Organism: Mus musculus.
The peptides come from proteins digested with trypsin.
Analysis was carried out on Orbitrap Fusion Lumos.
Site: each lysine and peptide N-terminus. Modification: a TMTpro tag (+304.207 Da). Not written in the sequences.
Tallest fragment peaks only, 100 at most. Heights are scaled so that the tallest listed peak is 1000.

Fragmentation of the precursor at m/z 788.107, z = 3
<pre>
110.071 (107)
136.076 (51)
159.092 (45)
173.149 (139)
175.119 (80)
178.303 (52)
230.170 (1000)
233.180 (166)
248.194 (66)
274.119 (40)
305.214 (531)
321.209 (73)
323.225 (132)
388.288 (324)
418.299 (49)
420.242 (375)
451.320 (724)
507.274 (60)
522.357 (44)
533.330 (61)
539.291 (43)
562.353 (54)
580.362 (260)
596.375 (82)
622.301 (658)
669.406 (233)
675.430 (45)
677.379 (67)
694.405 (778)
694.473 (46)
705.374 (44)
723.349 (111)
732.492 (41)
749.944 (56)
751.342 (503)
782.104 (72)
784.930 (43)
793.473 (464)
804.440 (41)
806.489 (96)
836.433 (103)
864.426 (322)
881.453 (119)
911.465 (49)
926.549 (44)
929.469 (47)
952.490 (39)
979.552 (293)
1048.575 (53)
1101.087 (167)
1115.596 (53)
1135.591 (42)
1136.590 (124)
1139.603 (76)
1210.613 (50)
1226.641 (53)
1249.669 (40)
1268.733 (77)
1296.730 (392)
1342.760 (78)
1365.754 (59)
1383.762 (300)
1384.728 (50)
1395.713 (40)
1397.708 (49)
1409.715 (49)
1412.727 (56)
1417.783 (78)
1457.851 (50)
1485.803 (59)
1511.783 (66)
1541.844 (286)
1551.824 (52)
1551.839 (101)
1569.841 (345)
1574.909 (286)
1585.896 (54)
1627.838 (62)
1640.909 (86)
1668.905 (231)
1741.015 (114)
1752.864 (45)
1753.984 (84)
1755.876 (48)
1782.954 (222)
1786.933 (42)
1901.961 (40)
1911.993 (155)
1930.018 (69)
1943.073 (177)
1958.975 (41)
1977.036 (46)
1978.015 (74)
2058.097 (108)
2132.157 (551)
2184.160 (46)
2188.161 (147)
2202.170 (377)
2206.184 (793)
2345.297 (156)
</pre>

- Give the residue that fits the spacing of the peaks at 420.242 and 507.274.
  The distance between the peaks is 87.032, which fits the residue mass of serine (S), 87.032.

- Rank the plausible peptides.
  DSDELKSWVNEK [99%]

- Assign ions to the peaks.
  159.092 imm(W), 274.119 internal SW, 305.214 intact tag, 420.242 b1, 451.320 y1, 507.274 b2, 562.353 y2-H2O, 580.362 y2, 622.301 b3, 677.379 y3-NH3, 694.405 y3, 723.349 a4, 749.944 y7++, 751.342 b4, 782.104 precursor-H2O+++, 793.473 y4, 806.489 y8++, 836.433 a5, 864.426 b5, 979.552 y5, 1048.575 y6-H2O, 1268.733 a6, 1296.730 b6, 1365.754 b7-H2O, 1383.762 b7, 1541.844 a8, 1551.824 b8-H2O, 1569.841 b8, 1640.909 a9, 1668.905 b9, 1741.015 y9, 1782.954 b10, 1911.993 b11, 1943.073 y11

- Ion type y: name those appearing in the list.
  y1, y2, y3, y4, y5, y7, y8, y9 and y11.